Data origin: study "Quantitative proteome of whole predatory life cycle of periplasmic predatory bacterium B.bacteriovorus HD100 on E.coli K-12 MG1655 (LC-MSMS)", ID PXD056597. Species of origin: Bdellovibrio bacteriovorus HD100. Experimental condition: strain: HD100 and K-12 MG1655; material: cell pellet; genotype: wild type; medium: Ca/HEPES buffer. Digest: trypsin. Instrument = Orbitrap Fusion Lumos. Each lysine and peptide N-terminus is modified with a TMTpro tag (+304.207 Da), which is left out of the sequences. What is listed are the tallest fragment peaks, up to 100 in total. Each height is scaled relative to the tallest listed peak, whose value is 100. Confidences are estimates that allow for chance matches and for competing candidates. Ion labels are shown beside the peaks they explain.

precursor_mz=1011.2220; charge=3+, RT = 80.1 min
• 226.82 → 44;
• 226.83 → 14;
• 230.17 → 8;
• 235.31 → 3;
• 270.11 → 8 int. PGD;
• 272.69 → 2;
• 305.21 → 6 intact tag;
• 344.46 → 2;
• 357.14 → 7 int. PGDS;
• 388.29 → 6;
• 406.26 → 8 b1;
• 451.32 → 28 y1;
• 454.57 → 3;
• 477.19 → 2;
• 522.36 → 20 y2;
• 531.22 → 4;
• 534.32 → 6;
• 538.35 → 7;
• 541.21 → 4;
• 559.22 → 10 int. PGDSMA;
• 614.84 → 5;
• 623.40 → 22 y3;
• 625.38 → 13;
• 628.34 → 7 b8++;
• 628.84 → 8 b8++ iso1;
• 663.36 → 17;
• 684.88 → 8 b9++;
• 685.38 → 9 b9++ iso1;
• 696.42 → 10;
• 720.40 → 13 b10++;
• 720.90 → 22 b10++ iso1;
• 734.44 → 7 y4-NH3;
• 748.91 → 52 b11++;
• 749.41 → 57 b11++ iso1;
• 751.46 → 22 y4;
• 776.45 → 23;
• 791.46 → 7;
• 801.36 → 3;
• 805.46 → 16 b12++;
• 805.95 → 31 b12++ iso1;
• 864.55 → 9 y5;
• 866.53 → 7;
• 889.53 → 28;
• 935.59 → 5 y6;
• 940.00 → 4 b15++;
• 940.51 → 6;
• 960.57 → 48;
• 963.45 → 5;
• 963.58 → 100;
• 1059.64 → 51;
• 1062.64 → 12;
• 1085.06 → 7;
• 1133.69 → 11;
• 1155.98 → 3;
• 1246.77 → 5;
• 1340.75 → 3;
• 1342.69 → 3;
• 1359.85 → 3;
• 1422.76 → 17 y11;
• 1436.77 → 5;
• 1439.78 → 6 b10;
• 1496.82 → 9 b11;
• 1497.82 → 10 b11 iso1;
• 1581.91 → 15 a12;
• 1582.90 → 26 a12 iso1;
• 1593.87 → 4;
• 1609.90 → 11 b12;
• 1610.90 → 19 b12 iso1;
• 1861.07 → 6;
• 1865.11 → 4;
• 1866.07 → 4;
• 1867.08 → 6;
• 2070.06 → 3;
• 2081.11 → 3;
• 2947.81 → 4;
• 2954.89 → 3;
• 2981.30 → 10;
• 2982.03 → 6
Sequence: TGRPTYQFLAGIPGDSMAIQTAK (prob. 0.99)
Chemical formula: C123[13C]14H221N31[15N]4O39S
Calculated monoisotopic mass: 3030.6458 Da
Precursor error: -0.5 ppm
Explained intensity: 48%
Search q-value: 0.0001
Source protein: Endonuclease MutS2 (mutS, Q6MNH7)